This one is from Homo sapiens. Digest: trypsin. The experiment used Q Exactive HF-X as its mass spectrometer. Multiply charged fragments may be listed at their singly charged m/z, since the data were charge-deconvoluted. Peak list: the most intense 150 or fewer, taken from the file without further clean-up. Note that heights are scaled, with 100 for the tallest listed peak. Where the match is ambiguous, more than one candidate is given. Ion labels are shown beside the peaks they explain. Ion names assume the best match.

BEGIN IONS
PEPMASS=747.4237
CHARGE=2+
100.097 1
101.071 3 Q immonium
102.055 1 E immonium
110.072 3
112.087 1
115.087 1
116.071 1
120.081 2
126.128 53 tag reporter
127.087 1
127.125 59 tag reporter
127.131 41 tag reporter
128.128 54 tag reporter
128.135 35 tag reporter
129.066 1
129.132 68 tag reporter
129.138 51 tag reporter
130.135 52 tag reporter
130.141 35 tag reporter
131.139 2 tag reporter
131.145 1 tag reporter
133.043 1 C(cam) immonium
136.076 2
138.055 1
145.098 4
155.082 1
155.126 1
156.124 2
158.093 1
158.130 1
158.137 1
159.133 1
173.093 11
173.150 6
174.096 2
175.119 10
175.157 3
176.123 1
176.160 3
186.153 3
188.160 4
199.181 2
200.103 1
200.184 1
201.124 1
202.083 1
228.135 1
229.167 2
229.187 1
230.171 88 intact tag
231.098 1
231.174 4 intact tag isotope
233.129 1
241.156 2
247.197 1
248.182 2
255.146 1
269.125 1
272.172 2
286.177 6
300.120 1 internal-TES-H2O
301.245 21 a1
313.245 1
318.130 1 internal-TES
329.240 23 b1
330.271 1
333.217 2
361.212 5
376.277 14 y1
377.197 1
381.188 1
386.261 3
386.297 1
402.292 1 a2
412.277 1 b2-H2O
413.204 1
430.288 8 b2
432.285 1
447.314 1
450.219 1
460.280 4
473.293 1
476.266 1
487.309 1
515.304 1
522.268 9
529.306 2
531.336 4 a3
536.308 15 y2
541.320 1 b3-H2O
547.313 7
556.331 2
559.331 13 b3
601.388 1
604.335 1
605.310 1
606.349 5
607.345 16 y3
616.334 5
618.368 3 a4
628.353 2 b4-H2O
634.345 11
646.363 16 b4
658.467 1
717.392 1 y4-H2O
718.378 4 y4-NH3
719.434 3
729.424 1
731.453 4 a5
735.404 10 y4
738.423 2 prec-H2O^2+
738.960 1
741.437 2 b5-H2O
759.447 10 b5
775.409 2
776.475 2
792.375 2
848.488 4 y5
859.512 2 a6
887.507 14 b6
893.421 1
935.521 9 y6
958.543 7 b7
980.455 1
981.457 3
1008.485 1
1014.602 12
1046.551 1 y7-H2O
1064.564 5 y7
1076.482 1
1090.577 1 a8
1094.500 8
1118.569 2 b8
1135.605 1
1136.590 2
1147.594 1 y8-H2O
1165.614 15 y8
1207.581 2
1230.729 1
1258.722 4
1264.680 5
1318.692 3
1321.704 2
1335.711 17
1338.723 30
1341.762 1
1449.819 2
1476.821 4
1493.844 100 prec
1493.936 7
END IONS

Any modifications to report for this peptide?
Yes, it carries a TMT 6/10/11-plex tag on the N-terminus, carbamidomethylation on C8 and a TMT 6/10/11-plex tag on K9.

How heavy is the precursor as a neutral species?
Mass (neutral) 1492.833 Da, computed as (m/z − 1.00728) × 2.

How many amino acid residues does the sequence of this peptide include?
The peptide has 9 residues.

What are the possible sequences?
1) (tmt)-VTESLQAC(cam)K(tmt) (high)